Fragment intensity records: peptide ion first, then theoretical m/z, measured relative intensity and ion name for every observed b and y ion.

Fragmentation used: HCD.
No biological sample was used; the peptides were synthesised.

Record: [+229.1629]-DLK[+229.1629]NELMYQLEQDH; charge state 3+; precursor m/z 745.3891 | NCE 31
  (156.077, 10000) (y1)
  (271.104, 3799) (y2)
  (345.197, 1000) (b1)
  (399.162, 1200) (y3)
  (528.205, 1100) (y4)
  (529.816, 2900) (b5++)
  (586.358, 3899) (b6++)
  (641.289, 800) (y5)
  (651.878, 6299) (b7++)
  (733.410, 3401) (b8++)
  (797.439, 9199) (b9++)
  (853.981, 3999) (b10++)
  (918.503, 6401) (b11++)
  (932.411, 900) (y7)
  (982.532, 2000) (b12++)
  (1040.045, 9502) (b13++)

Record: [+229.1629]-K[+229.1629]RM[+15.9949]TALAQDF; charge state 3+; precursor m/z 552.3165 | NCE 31
  (166.086, 10000) (y1)
  (281.113, 6072) (y2)
  (372.268, 179) (b2++)
  (409.172, 536) (y3)
  (496.310, 357) (b4++)
  (531.828, 2143) (b5++)
  (588.370, 5536) (b6++)
  (623.889, 9643) (b7++)
  (687.918, 7319) (b8++)
  (745.432, 9643) (b9++)

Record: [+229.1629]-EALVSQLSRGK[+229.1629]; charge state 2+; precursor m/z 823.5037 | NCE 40
  (359.213, 8501) (b1)
  (376.276, 2000) (y1)
  (430.250, 10000) (b2)
  (433.297, 4099) (y2)
  (502.806, 200) (y7++)
  (543.334, 8799) (b3)
  (552.340, 300) (y8++)
  (589.398, 500) (y3)
  (607.359, 500) (b9++)
  (608.882, 300) (y9++)
  (635.869, 400) (b10++)
  (642.402, 3799) (b4)
  (644.401, 1400) (y10++)
  (676.430, 900) (y4)
  (729.434, 1500) (b5)
  (789.514, 800) (y5)
  (857.493, 1400) (b6)
  (917.573, 700) (y6)
  (970.577, 1000) (b7)
  (1004.605, 2700) (y7)
  (1057.609, 400) (b8)
  (1103.673, 1600) (y8)
  (1213.710, 200) (b9)
  (1216.757, 1000) (y9)
  (1287.795, 2100) (y10)

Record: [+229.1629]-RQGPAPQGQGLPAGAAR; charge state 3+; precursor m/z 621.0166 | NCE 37
  (175.119, 5601) (y1)
  (193.639, 600) (b1++)
  (246.156, 600) (y2)
  (257.669, 500) (b2++)
  (271.656, 2200) (y6++)
  (286.179, 1500) (b3++)
  (317.193, 300) (y3)
  (328.198, 300) (y7++)
  (334.706, 2100) (b4++)
  (370.224, 2800) (b5++)
  (374.215, 2000) (y4)
  (386.271, 1100) (b1)
  (418.751, 1899) (b6++)
  (445.252, 2300) (y5)
  (482.780, 2400) (b7++)
  (511.291, 1500) (b8++)
  (514.330, 300) (b2)
  (542.305, 10000) (y6)
  (571.351, 400) (b3)
  (575.320, 2600) (b9++)
  (603.831, 4600) (b10++)
  (655.389, 700) (y7)
  (660.373, 1899) (b11++)
  (668.404, 600) (b4)
  (708.899, 100) (b12++)
  (712.410, 2900) (y8)
  (739.441, 1500) (b5)
  (744.418, 300) (b13++)
  (772.928, 500) (b14++)
  (808.447, 200) (b15++)
  (836.494, 200) (b6)
  (840.469, 600) (y9)
  (843.966, 400) (b16++)
  (897.490, 2700) (y10)
  (964.553, 300) (b7)
  (1021.574, 400) (b8)
  (1025.549, 700) (y11)
  (1122.601, 1100) (y12)
  (1149.633, 100) (b9)
  (1193.639, 200) (y13)
  (1206.654, 500) (b10)
  (1319.738, 200) (b11)
  (1347.713, 200) (y15)

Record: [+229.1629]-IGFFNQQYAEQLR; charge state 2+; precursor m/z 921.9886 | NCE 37
  (175.119, 9624) (y1)
  (288.203, 1698) (y2)
  (343.254, 10000) (b1)
  (400.276, 7549) (b2)
  (416.262, 6226) (y3)
  (545.304, 1510) (y4)
  (547.344, 9058) (b3)
  (616.341, 2452) (y5)
  (694.413, 4905) (b4)
  (779.405, 2642) (y6)
  (808.456, 4529) (b5)
  (907.463, 2075) (y7)
  (936.514, 3584) (b6)
  (1035.522, 1887) (y8)
  (1064.573, 4150) (b7)
  (1149.565, 2830) (y9)
  (1227.636, 1698) (b8)
  (1296.633, 3020) (y10)
  (1298.673, 1132) (b9)
  (1427.716, 1321) (b10)
  (1443.702, 1321) (y11)
  (1500.723, 7549) (y12)
  (1555.774, 566) (b11)
  (1668.858, 1321) (b12)

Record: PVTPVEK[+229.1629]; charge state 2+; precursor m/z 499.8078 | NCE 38
  (197.128, 7402) (b2)
  (298.176, 3701) (b3)
  (351.223, 3899) (y4++)
  (376.276, 3201) (y1)
  (401.747, 1600) (y5++)
  (505.318, 5698) (y2)
  (604.387, 3101) (y3)
  (701.440, 10000) (y4)
  (802.487, 2600) (y5)
  (901.556, 400) (y6)

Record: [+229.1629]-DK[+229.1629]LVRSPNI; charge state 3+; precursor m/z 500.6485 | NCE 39
  (132.102, 1600) (y1)
  (246.145, 800) (y2)
  (343.198, 2400) (y3)
  (345.197, 4600) (b1)
  (351.731, 3601) (b2++)
  (408.273, 10000) (b3++)
  (430.230, 800) (y4)
  (457.807, 8599) (b4++)
  (535.858, 1200) (b5++)
  (578.374, 5601) (y8++)
  (586.331, 800) (y5)
  (627.900, 1000) (b7++)
  (684.922, 600) (b8++)
  (685.399, 2000) (y6)
  (798.483, 1000) (y7)
  (914.608, 400) (b4)

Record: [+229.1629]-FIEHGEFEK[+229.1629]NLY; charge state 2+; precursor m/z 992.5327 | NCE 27
  (377.239, 1500) (b1)
  (490.323, 2300) (b2)
  (619.365, 4600) (b3)
  (683.354, 400) (y9++)
  (756.424, 3000) (b4)
  (766.466, 1899) (y4)
  (788.432, 2900) (b9++)
  (804.417, 900) (y11++)
  (813.446, 600) (b5)
  (845.454, 5098) (b10++)
  (895.509, 1100) (y5)
  (901.996, 10000) (b11++)
  (942.488, 1899) (b6)
  (1042.577, 2100) (y6)
  (1089.557, 500) (b7)
  (1171.620, 900) (y7)
  (1218.599, 1899) (b8)
  (1228.641, 5200) (y8)
  (1365.700, 5000) (y9)
  (1494.743, 2500) (y10)
  (1607.827, 2400) (y11)

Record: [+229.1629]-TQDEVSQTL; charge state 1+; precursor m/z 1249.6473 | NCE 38
  (233.150, 100) (y2)
  (331.218, 2400) (b1)
  (459.276, 1801) (b2)
  (574.303, 10000) (b3)
  (703.346, 8701) (b4)
  (802.414, 2500) (b5)
  (889.446, 1500) (b6)
  (1017.505, 800) (b7)
  (1118.553, 200) (b8)